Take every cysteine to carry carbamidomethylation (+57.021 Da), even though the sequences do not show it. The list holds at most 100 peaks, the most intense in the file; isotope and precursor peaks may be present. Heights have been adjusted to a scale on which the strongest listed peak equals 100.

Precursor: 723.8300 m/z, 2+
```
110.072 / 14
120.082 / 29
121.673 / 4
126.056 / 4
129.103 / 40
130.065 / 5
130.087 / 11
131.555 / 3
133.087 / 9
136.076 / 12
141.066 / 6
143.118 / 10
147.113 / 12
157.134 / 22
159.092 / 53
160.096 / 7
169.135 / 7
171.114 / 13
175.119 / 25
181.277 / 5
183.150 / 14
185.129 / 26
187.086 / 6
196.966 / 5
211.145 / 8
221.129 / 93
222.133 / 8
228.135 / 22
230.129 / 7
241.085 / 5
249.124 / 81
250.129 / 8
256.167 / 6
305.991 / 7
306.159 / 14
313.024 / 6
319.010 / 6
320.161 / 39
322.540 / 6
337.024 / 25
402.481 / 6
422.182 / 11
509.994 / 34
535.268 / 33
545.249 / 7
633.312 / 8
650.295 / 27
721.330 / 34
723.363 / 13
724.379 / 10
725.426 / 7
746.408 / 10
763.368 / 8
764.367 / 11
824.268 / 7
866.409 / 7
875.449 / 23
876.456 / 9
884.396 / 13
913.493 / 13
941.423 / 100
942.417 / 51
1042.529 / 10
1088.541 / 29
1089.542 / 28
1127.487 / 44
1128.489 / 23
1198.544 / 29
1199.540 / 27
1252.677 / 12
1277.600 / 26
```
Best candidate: TFAWGYADLSCR
Posterior probability: 0.99
Alternatives: none found
Modified residues: only the fixed ones
Molecular formula: C65H91N17O19S
Precursor mass error: +3.9 ppm
Explained intensity: 52%
Protein's organism: Homo sapiens
Order not shown by the fragments: T1-F2, S10-C11
Ion assignments:
immonium F: 120.082
immonium Y: 136.076
immonium W: 159.092
immonium W iso1: 160.096
y1: 175.119
a2: 221.129
a2 iso1: 222.133
b2: 249.124
b2 iso1: 250.129
b3: 320.161
y3: 422.182
y4: 535.268
b5-H2O: 545.249
y5: 650.295
y6: 721.330
y7: 884.396
y8: 941.423
y9: 1127.487
y9 iso1: 1128.489
y10: 1198.544
y10 iso1: 1199.540

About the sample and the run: Sample organism: Homo sapiens. Recorded for this sample: strain: HEK293T; material: cells; method: Q Exactive, data-dependent MS/MS. Protease: trypsin. Precursor fragmentation: HCD.